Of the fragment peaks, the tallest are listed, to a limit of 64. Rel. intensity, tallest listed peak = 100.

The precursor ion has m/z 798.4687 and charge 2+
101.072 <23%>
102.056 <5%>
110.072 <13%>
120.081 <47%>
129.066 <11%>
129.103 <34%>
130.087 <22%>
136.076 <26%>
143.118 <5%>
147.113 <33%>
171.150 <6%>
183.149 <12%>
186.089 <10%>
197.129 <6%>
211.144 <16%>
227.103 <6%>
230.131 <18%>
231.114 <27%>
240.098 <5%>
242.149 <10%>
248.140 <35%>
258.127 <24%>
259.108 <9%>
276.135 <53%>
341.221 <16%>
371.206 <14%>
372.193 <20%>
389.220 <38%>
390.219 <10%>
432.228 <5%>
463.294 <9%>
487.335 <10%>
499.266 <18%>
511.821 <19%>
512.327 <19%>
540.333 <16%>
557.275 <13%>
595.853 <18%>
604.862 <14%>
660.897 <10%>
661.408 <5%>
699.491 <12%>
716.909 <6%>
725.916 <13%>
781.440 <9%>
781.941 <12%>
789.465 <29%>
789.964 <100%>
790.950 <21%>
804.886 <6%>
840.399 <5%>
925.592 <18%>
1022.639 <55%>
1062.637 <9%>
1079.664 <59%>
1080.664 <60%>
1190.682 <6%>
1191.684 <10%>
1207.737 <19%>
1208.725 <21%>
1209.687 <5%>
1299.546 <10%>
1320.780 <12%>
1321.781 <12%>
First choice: QFIQGPPEVIRALK
P(correct): 99%
Close rivals: none
Chemical formula: C74H122N20O19; Monoisotopic mass: 1594.9195 Da; Precursor mass error: +2.1 ppm; Cleavages seen: 8 of 13; From protein: Ethylmalonyl-CoA decarboxylase (ECHDC1, Q9NTX5); Location: 251-264; Order taken from the database: Q1-F2, P7-E8, V9-I10, R11-L13
Identified fragments:
  147.113 y(1)
  487.335 y(4)
  699.491 y(6)
  925.592 y(8)
  463.294 y(8)(2+)
  1022.639 y(9)
  511.821 y(9)(2+)
  1079.664 y(10)
  540.333 y(10)(2+)
  1207.737 y(11)
  1320.780 y(12)
  660.897 y(12)(2+)
  276.135 b(2)
  389.220 b(3)
  129.103 y(1)-H2O
  130.087 y(1)-NH3
  1062.637 y(10)-NH3
  1190.682 y(11)-NH3
  595.853 y(11)-NH3(2+)
  725.916 y(13)-NH3(2+)
  258.127 b(2)-H2O
  259.108 b(2)-NH3
  371.206 b(3)-H2O
  372.193 b(3)-NH3
  499.266 b(4)-H2O
  557.275 b(5)-NH3
  716.909 b(13)-NH3(2+)
  101.072 a(1)
  248.140 a(2)
  789.465 prec-H2O(2+)
  789.964 prec-NH3(2+)
  186.089 internal QG
  227.103 internal PE
  242.149 internal IQ
  102.056 imm E
  120.081 imm F
  512.327 y(9)(2+)+i
  1080.664 y(10)+i
  1321.781 y(12)+i

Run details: This one is from Homo sapiens. Conditions of this sample: method: Q Exactive, LC-MS/MS. Proteins were digested with trypsin. Fragment ions were generated by HCD.